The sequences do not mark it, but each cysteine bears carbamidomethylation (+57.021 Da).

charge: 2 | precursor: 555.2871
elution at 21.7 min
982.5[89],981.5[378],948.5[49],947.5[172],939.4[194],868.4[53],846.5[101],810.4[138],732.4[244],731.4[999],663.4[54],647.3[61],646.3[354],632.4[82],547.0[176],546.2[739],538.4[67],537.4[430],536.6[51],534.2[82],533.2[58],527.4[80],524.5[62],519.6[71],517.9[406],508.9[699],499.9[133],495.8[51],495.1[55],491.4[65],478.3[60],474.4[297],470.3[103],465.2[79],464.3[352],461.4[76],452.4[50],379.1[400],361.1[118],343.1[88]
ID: VHVQPAVDTSG, probability 99%
Modified residues: none
Chemical formula: C47H76N14O17
Monoisotopic mass: 1108.5513 Da
Error: +7.5 ppm
Intensity explained: 58%
Cleavage: one end was not made by the enzyme
Peaks accounted for:
982.5[89] "?",981.5[378] "?",948.5[49] "b9 isotope",947.5[172] "b9",939.4[194] "?",868.4[53] "?",846.5[101] "b8",810.4[138] "?",732.4[244] "b7 isotope",731.4[999] "b7",663.4[54] "?",647.3[61] "y7 isotope",646.3[354] "y7",632.4[82] "b6",547.0[176] "?",546.2[739] "precursor-H2O^2+",538.4[67] "?",537.4[430] "?",536.6[51] "?",534.2[82] "?",533.2[58] "a5",527.4[80] "?",524.5[62] "?",519.6[71] "?",517.9[406] "b10^2+",508.9[699] "?",499.9[133] "?",495.8[51] "?",495.1[55] "?",491.4[65] "?",478.3[60] "y5",474.4[297] "b9^2+",470.3[103] "?",465.2[79] "b4 isotope",464.3[352] "b4",461.4[76] "?",452.4[50] "?",379.1[400] "y4",361.1[118] "y4-H2O",343.1[88] "?"

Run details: Conditions of this sample: run type: standard; material: synthetic tryptic peptide pool. MS instrument: Orbitrap Fusion ETD | fragmentation: CID. The fragment scans are low resolution (about ±0.5 m/z). Source: synthetic peptides.